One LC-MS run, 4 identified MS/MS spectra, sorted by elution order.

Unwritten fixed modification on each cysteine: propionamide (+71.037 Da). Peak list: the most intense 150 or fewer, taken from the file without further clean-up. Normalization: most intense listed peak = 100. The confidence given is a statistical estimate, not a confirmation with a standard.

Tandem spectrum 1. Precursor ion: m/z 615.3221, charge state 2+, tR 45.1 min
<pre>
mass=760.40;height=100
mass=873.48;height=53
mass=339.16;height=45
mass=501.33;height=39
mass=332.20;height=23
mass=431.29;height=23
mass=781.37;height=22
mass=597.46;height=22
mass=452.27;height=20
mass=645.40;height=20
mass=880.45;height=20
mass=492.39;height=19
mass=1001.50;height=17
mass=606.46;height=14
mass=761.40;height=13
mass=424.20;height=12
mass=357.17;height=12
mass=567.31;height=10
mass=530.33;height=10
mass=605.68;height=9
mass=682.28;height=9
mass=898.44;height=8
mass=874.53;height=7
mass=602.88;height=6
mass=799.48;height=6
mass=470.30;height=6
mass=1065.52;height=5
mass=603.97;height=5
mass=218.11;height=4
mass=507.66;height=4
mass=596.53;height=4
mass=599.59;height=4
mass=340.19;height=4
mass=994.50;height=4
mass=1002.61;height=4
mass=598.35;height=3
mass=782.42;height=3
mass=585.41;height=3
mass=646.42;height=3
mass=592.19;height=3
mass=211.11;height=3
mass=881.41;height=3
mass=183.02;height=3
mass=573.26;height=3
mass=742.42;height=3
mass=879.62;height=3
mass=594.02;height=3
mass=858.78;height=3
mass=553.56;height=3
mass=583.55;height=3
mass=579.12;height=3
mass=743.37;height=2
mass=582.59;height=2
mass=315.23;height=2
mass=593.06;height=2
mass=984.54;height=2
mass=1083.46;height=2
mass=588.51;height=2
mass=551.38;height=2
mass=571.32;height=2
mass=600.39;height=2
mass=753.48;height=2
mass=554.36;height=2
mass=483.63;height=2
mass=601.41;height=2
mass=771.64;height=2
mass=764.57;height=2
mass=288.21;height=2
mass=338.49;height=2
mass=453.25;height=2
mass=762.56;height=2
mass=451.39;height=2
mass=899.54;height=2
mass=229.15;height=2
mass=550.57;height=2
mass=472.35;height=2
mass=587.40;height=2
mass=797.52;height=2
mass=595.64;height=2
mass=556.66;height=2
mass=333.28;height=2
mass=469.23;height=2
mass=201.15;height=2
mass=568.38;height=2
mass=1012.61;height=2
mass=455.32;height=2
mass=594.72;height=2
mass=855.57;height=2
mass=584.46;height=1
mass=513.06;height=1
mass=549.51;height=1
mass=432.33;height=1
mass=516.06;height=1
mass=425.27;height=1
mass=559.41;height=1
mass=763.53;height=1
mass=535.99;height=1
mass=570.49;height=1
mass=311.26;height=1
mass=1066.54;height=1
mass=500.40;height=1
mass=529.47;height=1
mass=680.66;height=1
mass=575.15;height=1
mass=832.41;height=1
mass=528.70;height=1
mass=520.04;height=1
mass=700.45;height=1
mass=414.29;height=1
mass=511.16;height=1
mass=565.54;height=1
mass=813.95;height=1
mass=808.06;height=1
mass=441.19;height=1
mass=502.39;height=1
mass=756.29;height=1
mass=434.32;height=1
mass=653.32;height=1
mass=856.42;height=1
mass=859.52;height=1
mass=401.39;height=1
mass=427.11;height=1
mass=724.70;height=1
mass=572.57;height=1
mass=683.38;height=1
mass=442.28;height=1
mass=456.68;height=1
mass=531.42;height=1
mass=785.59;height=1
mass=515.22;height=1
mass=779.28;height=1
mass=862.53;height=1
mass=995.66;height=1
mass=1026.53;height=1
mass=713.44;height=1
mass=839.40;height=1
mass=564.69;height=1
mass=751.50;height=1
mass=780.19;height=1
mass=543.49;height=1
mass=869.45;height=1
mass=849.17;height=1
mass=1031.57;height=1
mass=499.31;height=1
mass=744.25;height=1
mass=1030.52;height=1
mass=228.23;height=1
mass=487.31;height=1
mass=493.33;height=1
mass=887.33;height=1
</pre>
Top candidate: EVQIDDVVNAK
How sure: 99%
Alternatives: nothing close
Modifications: none
Precursor error: -0.2 ppm
Explained intensity: 70%
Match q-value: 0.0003
Ions assigned: 211.11 b2-H2O | 218.11 y2 | 315.23 y3-NH3 | 332.20 y3 | 339.16 b3-H2O | 357.17 b3 | 431.29 y4 | 432.33 y4 isotope | 452.27 b4-H2O | 470.30 b4 | 492.39 y9-H2O 2+ | 501.33 y9 2+ | 530.33 y5 | 531.42 y5 isotope | 567.31 b5-H2O | 568.38 b5-H2O isotope | 585.41 b5 | 606.46 prec-H2O 2+ | 645.40 y6 | 646.42 y6 isotope | 682.28 b6-H2O | 683.38 b6-H2O isotope | 742.42 y7-H2O | 760.40 y7 | 761.40 y7 isotope | 781.37 b7-H2O | 799.48 b7 | 873.48 y8 | 874.53 y8 isotope | 880.45 b8-H2O | 898.44 b8 | 899.54 b8 isotope | 994.50 b9-H2O | 995.66 b9-H2O isotope | 1001.50 y9 | 1002.61 y9 isotope | 1065.52 b10-H2O | 1083.46 b10

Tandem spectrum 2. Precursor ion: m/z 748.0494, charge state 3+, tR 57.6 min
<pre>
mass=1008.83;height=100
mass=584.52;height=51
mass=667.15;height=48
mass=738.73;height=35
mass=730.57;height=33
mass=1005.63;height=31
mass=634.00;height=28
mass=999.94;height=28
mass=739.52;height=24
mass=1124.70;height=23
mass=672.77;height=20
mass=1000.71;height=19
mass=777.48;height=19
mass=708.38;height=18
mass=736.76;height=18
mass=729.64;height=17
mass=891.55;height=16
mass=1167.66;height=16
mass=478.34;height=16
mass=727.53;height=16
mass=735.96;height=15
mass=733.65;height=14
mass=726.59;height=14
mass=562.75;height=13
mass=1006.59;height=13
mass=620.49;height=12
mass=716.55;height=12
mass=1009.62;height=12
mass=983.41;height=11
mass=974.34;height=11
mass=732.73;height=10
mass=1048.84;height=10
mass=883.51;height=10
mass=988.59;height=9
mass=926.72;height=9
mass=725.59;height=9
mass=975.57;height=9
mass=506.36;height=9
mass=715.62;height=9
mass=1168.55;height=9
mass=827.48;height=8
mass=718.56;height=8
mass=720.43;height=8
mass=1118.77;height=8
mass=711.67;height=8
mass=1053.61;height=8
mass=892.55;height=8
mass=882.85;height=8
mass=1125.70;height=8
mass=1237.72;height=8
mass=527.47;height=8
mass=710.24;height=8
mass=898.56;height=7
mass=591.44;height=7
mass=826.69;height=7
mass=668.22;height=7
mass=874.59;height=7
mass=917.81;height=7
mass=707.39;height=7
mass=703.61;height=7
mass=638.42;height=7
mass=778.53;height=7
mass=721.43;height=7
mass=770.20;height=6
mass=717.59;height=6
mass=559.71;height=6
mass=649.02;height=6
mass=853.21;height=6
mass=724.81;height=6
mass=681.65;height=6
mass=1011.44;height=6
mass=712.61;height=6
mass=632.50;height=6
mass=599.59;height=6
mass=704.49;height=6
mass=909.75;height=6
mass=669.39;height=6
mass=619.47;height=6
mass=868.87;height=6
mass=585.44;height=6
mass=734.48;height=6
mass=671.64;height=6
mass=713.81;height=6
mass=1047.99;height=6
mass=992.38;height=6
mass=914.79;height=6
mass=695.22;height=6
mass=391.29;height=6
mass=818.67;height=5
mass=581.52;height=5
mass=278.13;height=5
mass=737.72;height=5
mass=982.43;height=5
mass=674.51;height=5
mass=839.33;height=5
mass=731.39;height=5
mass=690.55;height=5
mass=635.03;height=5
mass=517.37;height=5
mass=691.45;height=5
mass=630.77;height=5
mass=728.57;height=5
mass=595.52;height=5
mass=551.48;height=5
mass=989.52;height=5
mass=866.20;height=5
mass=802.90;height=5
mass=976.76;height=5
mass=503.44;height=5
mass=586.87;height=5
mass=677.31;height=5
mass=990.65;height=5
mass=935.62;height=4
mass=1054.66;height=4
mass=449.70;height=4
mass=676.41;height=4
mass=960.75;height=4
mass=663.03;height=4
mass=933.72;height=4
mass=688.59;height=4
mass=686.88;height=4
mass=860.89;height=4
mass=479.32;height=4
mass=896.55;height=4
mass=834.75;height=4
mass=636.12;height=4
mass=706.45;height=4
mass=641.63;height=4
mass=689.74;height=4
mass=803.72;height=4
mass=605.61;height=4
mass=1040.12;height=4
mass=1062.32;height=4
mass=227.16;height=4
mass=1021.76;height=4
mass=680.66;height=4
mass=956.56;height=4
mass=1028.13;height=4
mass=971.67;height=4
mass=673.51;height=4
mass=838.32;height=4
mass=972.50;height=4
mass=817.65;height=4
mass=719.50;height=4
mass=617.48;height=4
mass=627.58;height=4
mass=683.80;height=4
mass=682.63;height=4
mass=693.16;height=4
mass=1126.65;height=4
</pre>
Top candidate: IIPNEASQEAALNNGEISLMK
How sure: 99%
Alternatives: nothing close
Modifications: none
Precursor error: -2.1 ppm
Explained intensity: 30%
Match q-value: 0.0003
Ions assigned: 227.16 b2 | 278.13 y2 | 391.29 y3 | 478.34 y4 | 479.32 y4 isotope | 562.75 b11 2+ | 591.44 y5 | 620.49 b6-H2O | 638.42 b6 | 708.38 b7-NH3 | 720.43 y6 | 725.59 b7 | 733.65 b14 2+ | 777.48 y7 | 778.53 y7 isotope | 891.55 y8 | 892.55 y8 isotope | 926.72 b18 2+ | 983.41 b19 2+ | 988.59 y9-NH3 | 989.52 y9-NH3 isotope | 1005.63 y9 | 1006.59 y9 isotope | 1008.83 y19 2+ | 1048.84 b20 2+ | 1053.61 b10 | 1054.66 b10 isotope | 1118.77 y10 | 1124.70 b11 | 1125.70 b11 isotope | 1237.72 b12

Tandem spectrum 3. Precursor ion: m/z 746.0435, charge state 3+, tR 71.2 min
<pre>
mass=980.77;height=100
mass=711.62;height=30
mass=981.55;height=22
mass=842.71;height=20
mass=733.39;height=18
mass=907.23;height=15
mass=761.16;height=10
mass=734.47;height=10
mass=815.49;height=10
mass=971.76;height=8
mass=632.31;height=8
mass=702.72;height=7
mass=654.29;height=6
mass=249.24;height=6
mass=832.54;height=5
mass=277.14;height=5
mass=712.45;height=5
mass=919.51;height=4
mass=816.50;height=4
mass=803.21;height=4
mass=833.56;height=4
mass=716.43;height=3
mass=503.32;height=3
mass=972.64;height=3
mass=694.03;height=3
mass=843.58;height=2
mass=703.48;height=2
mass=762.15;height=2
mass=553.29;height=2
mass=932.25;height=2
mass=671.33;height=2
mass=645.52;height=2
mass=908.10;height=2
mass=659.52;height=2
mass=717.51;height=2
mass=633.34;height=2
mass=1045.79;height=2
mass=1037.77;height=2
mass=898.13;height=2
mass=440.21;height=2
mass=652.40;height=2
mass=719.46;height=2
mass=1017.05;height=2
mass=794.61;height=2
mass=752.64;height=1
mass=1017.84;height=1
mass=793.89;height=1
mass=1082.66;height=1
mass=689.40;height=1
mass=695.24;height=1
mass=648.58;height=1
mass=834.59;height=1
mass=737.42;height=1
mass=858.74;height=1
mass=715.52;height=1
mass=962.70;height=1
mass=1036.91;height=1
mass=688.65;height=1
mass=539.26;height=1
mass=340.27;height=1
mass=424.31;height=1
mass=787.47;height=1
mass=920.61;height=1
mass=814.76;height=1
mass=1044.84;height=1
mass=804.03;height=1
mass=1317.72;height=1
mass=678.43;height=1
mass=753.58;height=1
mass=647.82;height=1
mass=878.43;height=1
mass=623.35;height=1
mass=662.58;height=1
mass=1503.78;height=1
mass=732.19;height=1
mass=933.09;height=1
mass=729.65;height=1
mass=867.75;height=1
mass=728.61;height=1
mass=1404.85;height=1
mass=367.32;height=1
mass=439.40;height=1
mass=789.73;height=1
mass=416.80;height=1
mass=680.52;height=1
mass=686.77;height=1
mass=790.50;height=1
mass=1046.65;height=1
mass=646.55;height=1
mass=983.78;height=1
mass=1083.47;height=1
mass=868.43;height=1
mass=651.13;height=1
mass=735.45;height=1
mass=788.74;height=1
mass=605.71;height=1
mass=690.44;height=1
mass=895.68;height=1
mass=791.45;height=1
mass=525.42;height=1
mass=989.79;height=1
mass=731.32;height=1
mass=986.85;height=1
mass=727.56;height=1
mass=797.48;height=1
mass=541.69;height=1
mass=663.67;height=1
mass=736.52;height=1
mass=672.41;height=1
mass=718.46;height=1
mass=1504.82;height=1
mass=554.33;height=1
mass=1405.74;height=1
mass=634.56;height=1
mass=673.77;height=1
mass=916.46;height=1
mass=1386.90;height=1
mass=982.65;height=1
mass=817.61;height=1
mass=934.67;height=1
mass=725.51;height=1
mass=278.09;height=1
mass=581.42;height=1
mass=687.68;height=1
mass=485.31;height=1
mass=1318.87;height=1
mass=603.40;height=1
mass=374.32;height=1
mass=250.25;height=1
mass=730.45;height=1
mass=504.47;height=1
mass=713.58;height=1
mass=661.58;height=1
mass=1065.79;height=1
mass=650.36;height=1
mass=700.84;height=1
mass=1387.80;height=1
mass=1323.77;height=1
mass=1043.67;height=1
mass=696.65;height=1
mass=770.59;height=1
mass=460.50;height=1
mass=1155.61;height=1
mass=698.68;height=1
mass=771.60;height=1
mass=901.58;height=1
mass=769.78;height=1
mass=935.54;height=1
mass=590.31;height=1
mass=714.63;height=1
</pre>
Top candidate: YIFEYVPNKYSVTEENLK
How sure: 99%
Alternatives: nothing close
Modifications: none
Precursor error: -0.6 ppm
Explained intensity: 62%
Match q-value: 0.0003
Ions assigned: 249.24 a2 | 277.14 b2 | 503.32 y4 | 504.47 y4 isotope | 553.29 b4 | 554.33 b4 isotope | 632.31 y5 | 633.34 y5 isotope | 694.03 b11-H2O 2+ | 711.62 y12 2+ | 733.39 y6 | 734.47 y6 isotope | 761.16 y13 2+ | 803.21 b13 2+ | 815.49 b6 or y7-NH3 | 832.54 y7 | 842.71 y14 2+ | 907.23 y15 2+ | 919.51 y8 | 920.61 y8 isotope | 932.25 b15 2+ | 971.76 y16-H2O 2+ | 980.77 y16 2+

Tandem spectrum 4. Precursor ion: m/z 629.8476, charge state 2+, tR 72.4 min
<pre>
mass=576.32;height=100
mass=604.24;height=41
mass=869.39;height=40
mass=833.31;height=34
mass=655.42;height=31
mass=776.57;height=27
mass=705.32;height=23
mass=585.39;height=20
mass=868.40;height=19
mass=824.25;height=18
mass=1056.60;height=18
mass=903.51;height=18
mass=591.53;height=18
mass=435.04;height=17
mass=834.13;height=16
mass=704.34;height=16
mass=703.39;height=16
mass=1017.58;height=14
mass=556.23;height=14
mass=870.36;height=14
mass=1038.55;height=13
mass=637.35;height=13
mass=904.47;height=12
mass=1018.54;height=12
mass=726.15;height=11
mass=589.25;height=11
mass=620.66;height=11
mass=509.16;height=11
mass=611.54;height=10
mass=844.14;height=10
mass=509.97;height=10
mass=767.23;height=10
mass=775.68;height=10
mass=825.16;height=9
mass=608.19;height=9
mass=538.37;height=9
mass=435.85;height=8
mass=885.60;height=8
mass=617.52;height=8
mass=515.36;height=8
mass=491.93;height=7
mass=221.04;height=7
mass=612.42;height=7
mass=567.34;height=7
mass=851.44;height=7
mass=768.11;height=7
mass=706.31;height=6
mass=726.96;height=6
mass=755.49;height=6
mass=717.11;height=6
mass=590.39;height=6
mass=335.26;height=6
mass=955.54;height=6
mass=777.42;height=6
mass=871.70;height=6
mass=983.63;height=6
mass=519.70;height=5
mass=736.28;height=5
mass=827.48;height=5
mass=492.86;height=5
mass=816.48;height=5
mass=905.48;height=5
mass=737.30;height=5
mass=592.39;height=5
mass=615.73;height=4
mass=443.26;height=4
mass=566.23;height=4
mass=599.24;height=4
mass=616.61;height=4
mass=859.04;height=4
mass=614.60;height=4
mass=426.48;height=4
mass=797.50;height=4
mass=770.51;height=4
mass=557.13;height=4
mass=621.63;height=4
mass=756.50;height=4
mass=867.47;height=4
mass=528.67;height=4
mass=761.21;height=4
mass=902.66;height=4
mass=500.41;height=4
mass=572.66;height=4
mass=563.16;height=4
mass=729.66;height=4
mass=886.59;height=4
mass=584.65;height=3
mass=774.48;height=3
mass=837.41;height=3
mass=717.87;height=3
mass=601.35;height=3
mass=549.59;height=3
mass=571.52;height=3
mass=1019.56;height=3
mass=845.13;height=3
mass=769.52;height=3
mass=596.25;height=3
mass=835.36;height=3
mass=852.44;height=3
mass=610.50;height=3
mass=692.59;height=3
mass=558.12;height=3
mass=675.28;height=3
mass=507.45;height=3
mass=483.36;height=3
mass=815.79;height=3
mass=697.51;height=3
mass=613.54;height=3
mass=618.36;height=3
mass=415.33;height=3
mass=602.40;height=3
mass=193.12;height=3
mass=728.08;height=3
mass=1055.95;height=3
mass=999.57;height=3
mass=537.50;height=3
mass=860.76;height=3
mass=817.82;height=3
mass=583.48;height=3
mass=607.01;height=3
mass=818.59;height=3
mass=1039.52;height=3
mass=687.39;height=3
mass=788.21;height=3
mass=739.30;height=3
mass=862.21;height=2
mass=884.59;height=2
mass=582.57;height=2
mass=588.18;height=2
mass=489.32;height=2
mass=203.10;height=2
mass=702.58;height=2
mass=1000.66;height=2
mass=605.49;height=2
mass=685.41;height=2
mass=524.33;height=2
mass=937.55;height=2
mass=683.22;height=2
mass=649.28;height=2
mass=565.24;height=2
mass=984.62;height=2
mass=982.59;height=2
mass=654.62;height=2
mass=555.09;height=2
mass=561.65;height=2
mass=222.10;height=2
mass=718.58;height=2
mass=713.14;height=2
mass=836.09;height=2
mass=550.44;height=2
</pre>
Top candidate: TIDLLVDNATIA
How sure: 90%
Alternatives: nothing close
Modifications: none
Precursor error: -0.8 ppm
Explained intensity: 18%
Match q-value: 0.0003
Ions assigned: 203.10 y2 | 443.26 b4 | 489.32 y5 | 538.37 b5-H2O | 556.23 b5 | 557.13 b5 isotope | 604.24 y6 | 620.66 prec-H2O 2+ | 637.35 b6-H2O | 655.42 b6 | 685.41 y7-H2O | 703.39 y7 | 770.51 b7 | 816.48 y8 | 867.47 b8-NH3 | 937.55 b9-H2O | 955.54 b9 | 1038.55 b10-H2O | 1056.60 b10

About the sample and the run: Source organism: Clostridioides difficile 630. Conditions of this sample: strain: 630Δerm; material: cells; extract: cytosolic protein fraction; medium: brain heart infusion (BHI) complex medium; time: late exponential phase; internal standard: 15N-labelled cells grown on 15N-CDCM. The protease used was trypsin. MS instrument: LTQ Orbitrap Velos | fragmentation: CID. Fragments were measured at unit resolution, so match them within 0.5 m/z.